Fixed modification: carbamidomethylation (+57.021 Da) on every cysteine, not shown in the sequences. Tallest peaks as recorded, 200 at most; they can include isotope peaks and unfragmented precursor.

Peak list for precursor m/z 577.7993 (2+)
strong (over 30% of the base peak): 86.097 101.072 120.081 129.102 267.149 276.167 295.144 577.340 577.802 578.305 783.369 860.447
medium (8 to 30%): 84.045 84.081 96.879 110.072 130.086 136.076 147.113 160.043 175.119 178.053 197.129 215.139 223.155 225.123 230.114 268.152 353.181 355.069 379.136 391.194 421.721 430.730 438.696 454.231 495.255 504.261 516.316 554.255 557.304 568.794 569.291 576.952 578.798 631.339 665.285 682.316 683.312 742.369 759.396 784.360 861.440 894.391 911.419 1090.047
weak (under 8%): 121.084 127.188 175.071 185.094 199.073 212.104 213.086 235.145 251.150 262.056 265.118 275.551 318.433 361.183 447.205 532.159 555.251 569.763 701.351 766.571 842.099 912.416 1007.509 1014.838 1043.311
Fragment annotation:
y(1): 147.11
y(5): 516.32
y(6): 631.34
y(7): 759.40
y(8): 860.45
y(8) 2+: 430.73
y(9): 1007.51
y(9) 2+: 504.26
b(2): 295.14
y(1)-H2O: 129.10
y(1)-NH3: 130.09
y(7)-NH3: 742.37
y(8)-H2O 2+: 421.72
y(9)-H2O 2+: 495.26
a(2): 267.15
p-H2O 2+: 568.79
p-NH3 2+: 569.29
Q-NH3 immonium: 84.05
K-NH3 immonium: 84.08
Q immonium: 101.07
F immonium: 120.08
F immonium isotope: 121.08
a(2) isotope: 268.15
Proposed peptide: FFTQDGPSKK
Confidence: near certain
Molecular formula: C53H79N13O16; Share of listed intensity explained: 40%; Backbone bonds with an ion: 6 of 9; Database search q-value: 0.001; From protein: Antiviral helicase SKI2 (SKI2, P35207); Protein positions: 603-612; Stretches of unproven order: G6-K9
Apparently also in the isolation window: ELQTQYDTR (2+, m/z 577.28): y(1) 175.12, y(2) 276.17, y(3) 391.19, y(4) 554.26, y(5) 682.32, y(7) 911.42

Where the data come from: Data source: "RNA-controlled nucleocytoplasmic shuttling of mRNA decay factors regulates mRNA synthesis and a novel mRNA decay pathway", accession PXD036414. Taxonomy: Saccharomyces cerevisiae. Sample details: treatment: anti-FLAG pull-down (bait Xrn1-FLAG); extract: SDS-PAGE in-gel tryptic digest. Peptides were generated by digestion with trypsin. Mass spectrometer: Q Exactive. Fragmentation method: HCD.